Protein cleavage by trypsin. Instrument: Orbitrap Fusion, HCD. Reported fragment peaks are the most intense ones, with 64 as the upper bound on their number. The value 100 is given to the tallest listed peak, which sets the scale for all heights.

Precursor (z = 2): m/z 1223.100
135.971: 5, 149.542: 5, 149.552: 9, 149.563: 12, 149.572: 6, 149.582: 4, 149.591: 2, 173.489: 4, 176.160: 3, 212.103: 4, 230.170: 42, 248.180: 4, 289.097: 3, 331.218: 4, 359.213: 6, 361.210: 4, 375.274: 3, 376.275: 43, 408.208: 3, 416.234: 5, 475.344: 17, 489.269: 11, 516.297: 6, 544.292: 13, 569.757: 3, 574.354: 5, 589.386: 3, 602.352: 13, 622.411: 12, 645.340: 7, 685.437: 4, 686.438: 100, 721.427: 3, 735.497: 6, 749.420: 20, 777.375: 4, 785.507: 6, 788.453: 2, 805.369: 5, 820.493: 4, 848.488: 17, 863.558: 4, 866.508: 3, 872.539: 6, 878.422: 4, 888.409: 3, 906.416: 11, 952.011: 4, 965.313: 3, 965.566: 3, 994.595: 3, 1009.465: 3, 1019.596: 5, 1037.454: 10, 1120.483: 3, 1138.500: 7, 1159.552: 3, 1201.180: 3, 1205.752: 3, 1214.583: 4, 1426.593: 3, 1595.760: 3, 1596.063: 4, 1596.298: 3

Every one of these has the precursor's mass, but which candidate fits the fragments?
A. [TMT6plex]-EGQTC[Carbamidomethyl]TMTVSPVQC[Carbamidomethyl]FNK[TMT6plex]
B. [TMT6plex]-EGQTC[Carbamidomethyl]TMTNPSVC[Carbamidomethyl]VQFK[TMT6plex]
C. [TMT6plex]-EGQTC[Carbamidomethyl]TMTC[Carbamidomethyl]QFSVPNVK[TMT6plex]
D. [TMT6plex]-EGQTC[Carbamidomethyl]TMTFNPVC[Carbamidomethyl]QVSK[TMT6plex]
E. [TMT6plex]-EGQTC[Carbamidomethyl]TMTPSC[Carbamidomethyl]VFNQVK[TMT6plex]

C, [TMT6plex]-EGQTC[Carbamidomethyl]TMTC[Carbamidomethyl]QFSVPNVK[TMT6plex].

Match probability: 99%
Fragment annotation:
376.275	y1
475.344	y2
589.386	y3
686.438	y4
785.507	y5
872.539	y6
359.213	b1
416.234	b2
544.292	b3
645.340	b4
805.369	b5
906.416	b6
1037.454	b7
1138.500	b8
1426.593	b10
888.409	b6-H2O
331.218	a1
516.297	a3
777.375	a5
878.422	a6
1009.465	a7
1214.583	precursor-NH3++
212.103	int PN
289.097	int C[Carbamidomethyl]Q
230.170	tag ion